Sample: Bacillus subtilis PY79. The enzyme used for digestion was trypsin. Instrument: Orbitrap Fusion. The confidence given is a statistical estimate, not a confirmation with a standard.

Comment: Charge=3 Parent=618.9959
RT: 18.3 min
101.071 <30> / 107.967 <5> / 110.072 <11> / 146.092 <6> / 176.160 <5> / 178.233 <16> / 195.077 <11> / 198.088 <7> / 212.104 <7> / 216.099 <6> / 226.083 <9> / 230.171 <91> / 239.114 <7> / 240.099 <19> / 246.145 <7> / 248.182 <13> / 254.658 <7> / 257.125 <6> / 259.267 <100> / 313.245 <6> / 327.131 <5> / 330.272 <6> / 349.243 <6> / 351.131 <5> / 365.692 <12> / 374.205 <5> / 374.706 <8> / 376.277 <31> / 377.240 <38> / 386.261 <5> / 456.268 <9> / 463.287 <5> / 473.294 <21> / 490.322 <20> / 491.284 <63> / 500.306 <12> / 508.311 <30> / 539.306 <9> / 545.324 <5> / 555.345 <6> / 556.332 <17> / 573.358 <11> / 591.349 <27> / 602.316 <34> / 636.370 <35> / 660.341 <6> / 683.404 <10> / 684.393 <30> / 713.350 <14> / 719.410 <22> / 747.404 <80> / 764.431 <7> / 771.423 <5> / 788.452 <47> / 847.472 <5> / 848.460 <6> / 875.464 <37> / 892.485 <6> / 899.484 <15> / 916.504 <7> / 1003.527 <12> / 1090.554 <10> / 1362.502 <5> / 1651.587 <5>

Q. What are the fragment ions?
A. 101.071 -> Imm-Q, 230.171 -> cleaved tag, 349.243 -> a1, 376.277 -> y1, 377.240 -> b1, 463.287 -> a2, 473.294 -> y2-NH3, 490.322 -> y2, 491.284 -> b2, 573.358 -> y3-CH4SO, 591.349 -> a3, 602.316 -> b3-NH3, 719.410 -> a4, 747.404 -> b4, 788.452 -> y5-CH4SO, 847.472 -> a5, 875.464 -> b5, 916.504 -> y6-CH4SO, 1003.527 -> b6, 1090.554 -> b7

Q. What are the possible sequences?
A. (+229.16)-FNQQQQSQM(+15.99)NK(+229.16), fairly confident, 90%